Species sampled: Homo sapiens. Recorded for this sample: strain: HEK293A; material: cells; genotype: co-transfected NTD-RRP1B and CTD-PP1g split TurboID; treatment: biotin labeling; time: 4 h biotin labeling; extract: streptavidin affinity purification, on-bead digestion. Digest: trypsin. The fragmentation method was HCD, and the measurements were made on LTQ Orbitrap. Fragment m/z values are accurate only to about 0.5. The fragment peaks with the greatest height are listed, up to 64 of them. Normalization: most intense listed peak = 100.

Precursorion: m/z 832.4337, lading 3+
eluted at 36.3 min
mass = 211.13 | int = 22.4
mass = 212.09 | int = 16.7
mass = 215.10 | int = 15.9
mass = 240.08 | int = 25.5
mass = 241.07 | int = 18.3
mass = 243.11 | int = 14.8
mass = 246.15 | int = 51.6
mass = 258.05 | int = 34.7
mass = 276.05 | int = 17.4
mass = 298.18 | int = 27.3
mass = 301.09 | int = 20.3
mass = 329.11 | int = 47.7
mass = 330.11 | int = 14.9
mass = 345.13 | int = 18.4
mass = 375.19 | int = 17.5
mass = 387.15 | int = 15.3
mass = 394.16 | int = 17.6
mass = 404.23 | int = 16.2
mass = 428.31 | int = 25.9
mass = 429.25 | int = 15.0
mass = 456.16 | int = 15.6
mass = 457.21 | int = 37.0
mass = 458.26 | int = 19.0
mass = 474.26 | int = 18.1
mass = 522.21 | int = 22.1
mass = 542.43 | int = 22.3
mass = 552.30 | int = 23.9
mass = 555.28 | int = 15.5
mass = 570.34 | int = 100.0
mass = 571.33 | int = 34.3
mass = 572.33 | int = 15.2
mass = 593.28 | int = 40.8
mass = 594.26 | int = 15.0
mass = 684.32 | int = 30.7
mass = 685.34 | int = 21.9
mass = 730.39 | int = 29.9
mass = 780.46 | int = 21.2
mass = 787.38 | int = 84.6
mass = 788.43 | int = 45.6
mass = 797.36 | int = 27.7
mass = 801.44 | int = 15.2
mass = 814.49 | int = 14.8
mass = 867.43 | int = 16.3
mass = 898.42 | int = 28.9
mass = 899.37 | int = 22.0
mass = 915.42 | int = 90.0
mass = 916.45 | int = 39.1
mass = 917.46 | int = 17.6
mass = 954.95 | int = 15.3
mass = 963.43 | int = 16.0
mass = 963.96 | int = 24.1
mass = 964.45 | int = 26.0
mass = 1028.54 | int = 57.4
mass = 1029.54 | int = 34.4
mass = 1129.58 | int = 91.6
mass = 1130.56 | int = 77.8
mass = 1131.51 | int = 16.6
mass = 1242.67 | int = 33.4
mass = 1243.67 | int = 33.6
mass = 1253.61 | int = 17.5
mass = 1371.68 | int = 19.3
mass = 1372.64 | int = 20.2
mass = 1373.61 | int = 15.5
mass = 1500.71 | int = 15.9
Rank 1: AAGEKIPLSQEEITLQGHAFEAR (confident, 99%)
Modifications: none; Formula: C109H175N31O36; Calculated mass: 2494.2816 Da; Mass error: -0.9 ppm; Cleavages seen: 17 of 22; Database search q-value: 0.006; Protein: Methylcrotonoyl-CoA carboxylase subunit alpha, mitochondrial (MCCC1, Q96RQ3); Position in protein: 363-385; Precursor neutral mass: 2494.279 Da; Order taken from the database: A1-E4, P7-L8, A22-R23
Fragment assignments:
246.15  y(2)
329.11  b(4)
375.19  y(3)
394.16  y(7)++
457.21  b(5)
522.21  y(4)
552.30  b(6)-H2O
570.34  b(6)
571.33  b(6) M+1
593.28  y(5)
594.26  y(5) M+1
684.32  b(13)++
730.39  y(6)
780.46  b(8)
787.38  y(7)
788.43  y(7) M+1
867.43  b(9)
898.42  y(8)-NH3
915.42  y(8)
916.45  y(8) M+1
963.96  y(17)++
1028.54  y(9)
1029.54  y(9) M+1
1129.58  y(10)
1130.56  y(10) M+1
1242.67  y(11)
1253.61  b(12)
1371.68  y(12)
1372.64  y(12) M+1
1500.71  y(13)